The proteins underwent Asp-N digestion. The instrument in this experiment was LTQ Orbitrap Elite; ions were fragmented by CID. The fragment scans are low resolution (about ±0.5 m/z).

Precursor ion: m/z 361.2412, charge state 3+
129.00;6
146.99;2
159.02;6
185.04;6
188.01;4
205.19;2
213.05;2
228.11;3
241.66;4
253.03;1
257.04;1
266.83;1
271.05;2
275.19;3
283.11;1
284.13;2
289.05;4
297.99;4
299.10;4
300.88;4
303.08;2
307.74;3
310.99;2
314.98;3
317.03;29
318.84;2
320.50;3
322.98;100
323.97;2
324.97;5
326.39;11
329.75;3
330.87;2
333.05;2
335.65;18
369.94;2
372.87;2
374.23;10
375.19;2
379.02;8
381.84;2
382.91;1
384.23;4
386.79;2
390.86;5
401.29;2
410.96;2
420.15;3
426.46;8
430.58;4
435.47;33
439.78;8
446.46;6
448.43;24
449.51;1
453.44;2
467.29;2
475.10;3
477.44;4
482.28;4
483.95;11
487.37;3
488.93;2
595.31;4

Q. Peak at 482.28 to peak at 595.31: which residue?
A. Observed difference: 113.03. Matching residue: leucine or isoleucine (L/I). Residue mass: 113.08.

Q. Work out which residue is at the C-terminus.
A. Lysine, K.

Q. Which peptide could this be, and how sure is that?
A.
* DPIRILVKK	very high

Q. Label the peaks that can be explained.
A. [(275.19, "y2"), (374.23, "y3"), (487.37, "y4"), (379.02, "y6²⁺"), (435.47, "y7²⁺"), (483.95, "y8²⁺"), (322.98, "y8³⁺"), (326.39, "b3"), (482.28, "b4"), (595.31, "b5"), (185.04, "a2"), (375.19, "y3+i")]

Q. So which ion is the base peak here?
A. Assignment for m/z 322.98: y8³⁺, i.e. the last 8 residues (PIRILVKK), charge 3+.

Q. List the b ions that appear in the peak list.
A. b3, b4 and b5.